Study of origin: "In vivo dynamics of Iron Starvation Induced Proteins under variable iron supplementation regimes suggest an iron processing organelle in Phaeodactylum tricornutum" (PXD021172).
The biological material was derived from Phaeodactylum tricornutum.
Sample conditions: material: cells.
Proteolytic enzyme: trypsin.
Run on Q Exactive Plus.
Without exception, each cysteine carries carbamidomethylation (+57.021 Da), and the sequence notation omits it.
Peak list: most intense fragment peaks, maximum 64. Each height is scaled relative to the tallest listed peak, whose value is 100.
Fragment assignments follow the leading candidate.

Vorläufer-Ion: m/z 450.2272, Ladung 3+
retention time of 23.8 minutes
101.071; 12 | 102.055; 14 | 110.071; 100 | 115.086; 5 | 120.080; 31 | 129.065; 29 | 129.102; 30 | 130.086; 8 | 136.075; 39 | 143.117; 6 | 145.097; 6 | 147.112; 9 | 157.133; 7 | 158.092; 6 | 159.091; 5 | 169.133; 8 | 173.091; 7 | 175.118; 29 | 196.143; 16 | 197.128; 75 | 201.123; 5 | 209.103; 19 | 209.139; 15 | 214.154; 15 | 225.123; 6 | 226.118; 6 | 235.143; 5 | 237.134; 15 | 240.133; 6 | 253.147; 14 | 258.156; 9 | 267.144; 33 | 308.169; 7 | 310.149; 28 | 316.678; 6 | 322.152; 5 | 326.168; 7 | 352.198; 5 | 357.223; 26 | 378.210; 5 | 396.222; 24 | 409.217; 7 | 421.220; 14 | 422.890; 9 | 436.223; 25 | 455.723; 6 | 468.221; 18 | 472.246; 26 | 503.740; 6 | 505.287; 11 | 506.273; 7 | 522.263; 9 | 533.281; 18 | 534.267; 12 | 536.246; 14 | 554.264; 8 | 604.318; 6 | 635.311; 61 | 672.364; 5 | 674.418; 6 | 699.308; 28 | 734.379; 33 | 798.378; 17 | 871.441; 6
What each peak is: 101.071 = a1, 110.071 = Imm-H, 136.075 = Imm-Y, 145.097 = int(TA-CO), 158.092 = y1-NH3, 173.091 = int(TA), 175.118 = y1, 209.103 = int(AH), 209.139 = int(HV-CO), 214.154 = a2, 225.123 = b2-NH3, 237.134 = int(HV), 258.156 = y2-CH4SO, 267.144 = b5-H2O^2, 308.169 = int(AHV), 310.149 = int(TAH), 316.678 = b6-H2O^2, 322.152 = y2, 326.168 = b3-NH3, 357.223 = y3-CH4SO, 396.222 = b4-H2O, 409.217 = int(TAHV), 421.220 = y3, 436.223 = y7-CH4SO^2, 455.723 = b8-H2O^2, 468.221 = y7^2, 472.246 = y4-CH4SO, 503.740 = y8^2, 522.263 = y9-CH4SO^2, 533.281 = b5-H2O, 534.267 = b5-NH3, 536.246 = y4, 554.264 = y9^2, 635.311 = y5-CH4SO, 699.308 = y5, 734.379 = y6-CH4SO, 798.378 = y6, 871.441 = y7-CH4SO
Call: QITAHVYDVM(ox)R 0.99
Precursor error: -0.6 ppm
Matched intensity: 68%
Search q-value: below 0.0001
Source protein: Band 7 domain-containing protein (PTTT1_LOCUS53803, A0A8J9XAH0)
Location: 93-103
Organism: Phaeodactylum tricornutum
Precursor neutral mass: 1347.660 Da